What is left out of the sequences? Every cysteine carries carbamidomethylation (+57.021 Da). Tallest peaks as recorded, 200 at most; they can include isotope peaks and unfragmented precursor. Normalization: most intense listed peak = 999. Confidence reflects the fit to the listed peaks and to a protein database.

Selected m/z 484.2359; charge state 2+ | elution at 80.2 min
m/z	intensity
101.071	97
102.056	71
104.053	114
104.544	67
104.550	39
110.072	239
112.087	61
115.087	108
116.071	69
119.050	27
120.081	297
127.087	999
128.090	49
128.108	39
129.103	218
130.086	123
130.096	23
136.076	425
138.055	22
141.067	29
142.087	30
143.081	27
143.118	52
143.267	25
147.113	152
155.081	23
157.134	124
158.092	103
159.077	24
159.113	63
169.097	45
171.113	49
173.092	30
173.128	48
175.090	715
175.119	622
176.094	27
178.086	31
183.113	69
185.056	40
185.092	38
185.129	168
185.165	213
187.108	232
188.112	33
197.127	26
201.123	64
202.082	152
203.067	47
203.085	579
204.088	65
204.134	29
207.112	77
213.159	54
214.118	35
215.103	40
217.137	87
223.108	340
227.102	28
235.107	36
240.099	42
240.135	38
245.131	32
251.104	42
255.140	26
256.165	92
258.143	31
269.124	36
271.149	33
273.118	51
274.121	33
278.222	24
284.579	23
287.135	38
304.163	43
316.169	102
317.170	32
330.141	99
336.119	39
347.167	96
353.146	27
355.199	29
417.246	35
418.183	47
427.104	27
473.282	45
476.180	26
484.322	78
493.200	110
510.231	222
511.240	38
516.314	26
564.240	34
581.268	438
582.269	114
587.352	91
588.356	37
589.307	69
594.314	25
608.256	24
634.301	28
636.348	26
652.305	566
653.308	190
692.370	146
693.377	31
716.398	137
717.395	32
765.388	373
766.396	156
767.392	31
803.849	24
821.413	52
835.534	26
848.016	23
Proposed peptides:
  AMLAAYGDR (high, 99%)
Modified residues: none
Calculated monoisotopic mass: 966.4593 Da
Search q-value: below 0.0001
Stretches of unproven order: A1-M2, G7-D8
Fragment matches: 175.119 y1; 347.167 y3; 510.231 y4; 581.268 y5; 652.305 y6; 765.388 y7; 203.085 b2; 316.169 b3; 158.092 y1-NH3; 273.118 y2-NH3; 330.141 y3-NH3; 493.200 y4-NH3; 564.240 y5-NH3; 634.301 y6-H2O; 175.090 a2; 115.087 int AA-CO; 143.081 int AA; 157.134 int LA-CO; 185.129 int LA; 207.112 int AY-CO; 217.137 int ML-CO; 235.107 int AY; 245.131 int ML; 256.165 int LAA; 336.119 int YGD; 104.053 immonium M; 112.087 immonium R-NH3; 136.076 immonium Y; 176.094 a2 M+1; 204.088 b2 M+1; 317.170 b3 M+1; 582.269 y5 M+1; 653.308 y6 M+1; 766.396 y7 M+1

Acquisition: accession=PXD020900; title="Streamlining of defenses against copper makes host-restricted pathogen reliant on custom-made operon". Sampled organism(s): Bordetella bronchiseptica. The study examines how Bordetella species cope with copper excess. Bacteria grown in Stainer-Scholte medium with or without 2 mM CuSO4 were analysed by shotgun proteomics of soluble and insoluble fractions to find copper-induced proteins. Conditions of this sample: material: cells; medium: Stainer-Scholte medium. Cleavage enzyme: trypsin. Instrument: Q Exactive.